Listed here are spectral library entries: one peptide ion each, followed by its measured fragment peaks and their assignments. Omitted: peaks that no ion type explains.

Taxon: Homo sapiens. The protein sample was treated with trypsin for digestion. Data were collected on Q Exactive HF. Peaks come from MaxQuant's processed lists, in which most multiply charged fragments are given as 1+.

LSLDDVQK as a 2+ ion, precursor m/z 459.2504
<pre>
> 147.112|313 y1
> 173.128|999 a2
> 183.112|219 b2-H2O
> 201.123|519 b2
> 228.134|242 int(VQ)
> 257.160|377 y2-H2O
> 258.144|757 y2-NH3
> 275.171|367 y2
> 330.131|170 int(DDV)
> 344.147|513 int(LDD)
> 374.243|206 y3
> 431.178|258 int(SLDD)
> 489.268|251 y4
> 604.293|316 y5
> 717.379|284 y6
> 804.405|496 y7
</pre>
Estimated confidence: confident, 99%